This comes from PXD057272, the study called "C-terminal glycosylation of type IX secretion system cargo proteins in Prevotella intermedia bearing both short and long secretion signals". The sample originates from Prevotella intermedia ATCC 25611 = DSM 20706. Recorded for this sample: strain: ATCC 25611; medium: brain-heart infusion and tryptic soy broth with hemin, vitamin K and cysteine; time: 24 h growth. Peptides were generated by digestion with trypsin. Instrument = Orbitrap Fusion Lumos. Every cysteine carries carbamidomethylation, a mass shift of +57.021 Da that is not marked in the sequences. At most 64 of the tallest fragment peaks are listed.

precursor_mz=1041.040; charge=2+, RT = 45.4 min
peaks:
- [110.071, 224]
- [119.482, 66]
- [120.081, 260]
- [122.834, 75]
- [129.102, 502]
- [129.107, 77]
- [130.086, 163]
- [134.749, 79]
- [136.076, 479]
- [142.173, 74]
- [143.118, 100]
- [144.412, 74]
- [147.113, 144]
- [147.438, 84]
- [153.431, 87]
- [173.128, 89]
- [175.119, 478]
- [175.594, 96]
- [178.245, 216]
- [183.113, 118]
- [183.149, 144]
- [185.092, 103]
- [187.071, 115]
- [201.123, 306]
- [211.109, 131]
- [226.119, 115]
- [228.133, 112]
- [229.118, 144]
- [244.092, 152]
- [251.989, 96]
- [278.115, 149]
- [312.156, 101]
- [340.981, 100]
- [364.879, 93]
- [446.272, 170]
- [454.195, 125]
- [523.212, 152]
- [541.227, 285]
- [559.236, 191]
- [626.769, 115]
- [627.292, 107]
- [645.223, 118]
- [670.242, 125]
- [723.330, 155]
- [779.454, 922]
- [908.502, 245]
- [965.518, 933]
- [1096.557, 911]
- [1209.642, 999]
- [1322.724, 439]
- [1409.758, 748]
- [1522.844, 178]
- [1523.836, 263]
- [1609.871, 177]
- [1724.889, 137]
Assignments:
- y1, 175.119
- y4, 446.272
- y7, 779.454
- y8, 908.502
- y9, 965.518
- y10, 1096.557
- y11, 1209.642
- y12, 1322.724
- y13, 1409.758
- y14, 1522.844
- y15, 1609.871
- b2, 229.118
- b5, 559.236
- b2-H2O, 211.109
- b4-H2O, 454.195
- b5-H2O, 541.227
- a2, 201.123
- internal GE, 187.071
- internal EN, 244.092
- imm(H), 110.071
- y14 13C, 1523.836
Plausible peptides:
1. EVENSLSLLMGEPVHSIAR | 0.99
PTMs: none
Formula: C89H149N25O30S
Calculated monoisotopic mass: 2080.0623 Da
Share of listed intensity explained: 63%
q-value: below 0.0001
Observed mass: 2080.065 Da